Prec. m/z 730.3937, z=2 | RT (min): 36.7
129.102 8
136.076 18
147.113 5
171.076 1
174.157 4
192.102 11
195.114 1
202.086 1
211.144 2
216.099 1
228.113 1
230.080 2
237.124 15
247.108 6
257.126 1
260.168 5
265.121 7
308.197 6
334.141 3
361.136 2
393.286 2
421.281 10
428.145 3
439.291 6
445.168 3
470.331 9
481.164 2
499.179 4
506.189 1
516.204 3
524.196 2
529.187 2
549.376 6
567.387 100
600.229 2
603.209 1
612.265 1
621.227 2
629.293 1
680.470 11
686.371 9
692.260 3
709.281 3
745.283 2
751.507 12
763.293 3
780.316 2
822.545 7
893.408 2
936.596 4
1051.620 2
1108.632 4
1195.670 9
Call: YTSGDNAAIPPLIK
Match probability: 99%
Molecular formula: C66H106N16O21; Explained intensity: 78%; Cleavages seen: 10 of 13; Observed mass: 1458.773 Da
Marked peaks:
ion	m/z
y1-H2O	129.102
imm(Y)	136.076
y1	147.113
int PP	195.114
int IP	211.144
int DN	230.080
a2	237.124
b2-H2O	247.108
int NAA	257.126
b2	265.121
int IPP	308.197
b3-H2O	334.141
int TSGD	361.136
int IPPL	421.281
y4	470.331
b5-H2O	506.189
b5	524.196
y5	567.387
y6	680.470
b7-NH3	692.260
b7	709.281
y7	751.507
b8-NH3	763.293
b8	780.316
y8	822.545
b9	893.408
y9	936.596
y10	1051.620
y11	1108.632
y12	1195.670

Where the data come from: Digestion: trypsin.